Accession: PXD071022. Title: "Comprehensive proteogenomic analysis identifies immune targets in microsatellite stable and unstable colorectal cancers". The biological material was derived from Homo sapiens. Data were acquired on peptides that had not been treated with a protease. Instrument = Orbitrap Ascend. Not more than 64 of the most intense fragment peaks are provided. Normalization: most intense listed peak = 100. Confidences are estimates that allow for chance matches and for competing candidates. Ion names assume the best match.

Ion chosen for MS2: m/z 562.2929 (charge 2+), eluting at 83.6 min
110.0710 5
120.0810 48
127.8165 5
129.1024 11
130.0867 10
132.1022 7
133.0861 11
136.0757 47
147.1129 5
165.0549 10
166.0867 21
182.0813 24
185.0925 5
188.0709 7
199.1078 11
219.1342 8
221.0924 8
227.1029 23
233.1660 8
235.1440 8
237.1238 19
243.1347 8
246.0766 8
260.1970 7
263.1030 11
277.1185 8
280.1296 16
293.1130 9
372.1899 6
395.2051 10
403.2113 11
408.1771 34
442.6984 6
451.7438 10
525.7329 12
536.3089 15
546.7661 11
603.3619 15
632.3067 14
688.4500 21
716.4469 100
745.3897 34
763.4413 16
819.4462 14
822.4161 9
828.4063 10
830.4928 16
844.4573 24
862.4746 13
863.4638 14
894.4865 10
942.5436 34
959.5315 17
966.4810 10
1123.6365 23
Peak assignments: 166.0867 y(1) +F | 280.1296 y(2) +N | 372.1899 b(3) +KQD | 632.3067 b(5) +PY | 745.3897 b(6) +L | 844.4573 b(7) +V | 263.1030 y(2)-17 | 120.0810 immonium F | 136.0757 immonium Y
Proposed peptide: KQDPYLVNF, 0.99
Modifications: none; Monoisotopic mass: 1122.5710 Da; Precursor error: +0.3 ppm; Explained intensity: 25%; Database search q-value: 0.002; Protein match: FHF complex subunit HOOK interacting protein 2A (FHIP2A, Q5W0V3); Measured neutral mass: 1122.571 Da